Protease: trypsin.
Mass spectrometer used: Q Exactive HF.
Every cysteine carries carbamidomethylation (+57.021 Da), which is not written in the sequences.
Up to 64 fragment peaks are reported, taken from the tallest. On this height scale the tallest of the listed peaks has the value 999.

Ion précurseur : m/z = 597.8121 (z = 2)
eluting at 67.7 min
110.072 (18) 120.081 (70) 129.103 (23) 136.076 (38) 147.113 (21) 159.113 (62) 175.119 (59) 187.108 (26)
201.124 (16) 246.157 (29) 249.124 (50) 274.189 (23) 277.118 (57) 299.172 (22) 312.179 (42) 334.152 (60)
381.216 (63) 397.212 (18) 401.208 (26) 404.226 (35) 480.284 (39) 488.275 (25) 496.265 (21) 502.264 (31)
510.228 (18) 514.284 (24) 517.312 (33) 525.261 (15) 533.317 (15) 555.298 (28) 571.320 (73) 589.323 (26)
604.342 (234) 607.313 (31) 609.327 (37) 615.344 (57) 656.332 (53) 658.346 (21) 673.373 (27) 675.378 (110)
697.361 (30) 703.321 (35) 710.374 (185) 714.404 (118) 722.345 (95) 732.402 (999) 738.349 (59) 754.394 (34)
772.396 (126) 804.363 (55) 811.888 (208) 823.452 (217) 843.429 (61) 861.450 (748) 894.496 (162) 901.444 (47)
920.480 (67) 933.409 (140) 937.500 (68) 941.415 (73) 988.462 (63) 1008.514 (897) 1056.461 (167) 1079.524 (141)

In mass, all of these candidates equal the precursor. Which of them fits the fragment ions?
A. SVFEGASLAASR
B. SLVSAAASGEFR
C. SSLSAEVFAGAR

SVFEGASLAASR, listed as A. Matching b and y ions: 9 for A, 2 for B and 2 for C.

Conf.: confident, 99%
Identified fragments: imm. F 120.08, a2 159.11, y1 175.12, b2 187.11, SL internal 201.12, FE-CO internal 249.12, FE internal 277.12, y4 404.23, y5 517.31, y6 604.34, y7 675.38, y8 732.40, y9-H2O 843.43, y9 861.45, y10 1008.51
Probable second peptide in the scan: LGQALTEVYAK, 2+, precursor 596.83. Ions: y1 147.11, b3 299.17, y3 381.22, y4 480.28, y5 609.33, y6 710.37, y8 894.50